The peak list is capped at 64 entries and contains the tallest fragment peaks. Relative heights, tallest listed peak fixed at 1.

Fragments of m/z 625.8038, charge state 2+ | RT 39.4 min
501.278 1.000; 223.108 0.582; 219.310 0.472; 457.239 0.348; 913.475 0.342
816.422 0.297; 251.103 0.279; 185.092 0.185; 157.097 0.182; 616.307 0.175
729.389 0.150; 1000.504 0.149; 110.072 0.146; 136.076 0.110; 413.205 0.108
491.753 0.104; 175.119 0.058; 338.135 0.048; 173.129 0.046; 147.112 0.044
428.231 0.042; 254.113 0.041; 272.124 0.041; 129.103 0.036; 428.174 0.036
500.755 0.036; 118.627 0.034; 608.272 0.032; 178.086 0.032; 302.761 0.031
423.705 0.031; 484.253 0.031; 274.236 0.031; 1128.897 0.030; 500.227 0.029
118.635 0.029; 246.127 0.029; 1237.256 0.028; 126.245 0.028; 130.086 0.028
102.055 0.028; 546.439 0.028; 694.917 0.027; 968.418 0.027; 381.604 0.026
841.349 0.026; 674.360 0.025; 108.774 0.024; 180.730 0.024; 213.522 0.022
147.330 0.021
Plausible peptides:
* SYSPSIDPQTR | 99%
Mods: none; Chemical formula: C53H83N15O20; Matched intensity: 74%; Bond coverage: 7 of 10; Protein match: Tetraspanin (Tsp5D, M9PDV2); Position in protein: 267-277; Organism: Drosophila melanogaster; Residues whose order the peaks leave open: S1-Y2, P8-T10
Annotation: imm Y = 136.08; internal SP-CO = 157.10; y_1 = 175.12; internal SP = 185.09; a_2 = 223.11; b_2 = 251.10; internal SPS-H2O = 254.11; internal SPS = 272.12; b_3 = 338.14; internal PSID = 413.21; y_8²⁺ = 457.24; y_4-NH3 = 484.25; y_9-H2O²⁺ = 491.75; y_9²⁺ = 500.76; y_4 = 501.28; y_5 = 616.31; y_6 = 729.39; y_7 = 816.42; y_8 = 913.48; y_9 = 1000.50

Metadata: Taxon: Drosophila melanogaster. Sample conditions: material: flight muscle. Proteolysis was carried out with trypsin. Instrument = Q Exactive HF; fragmentation = HCD.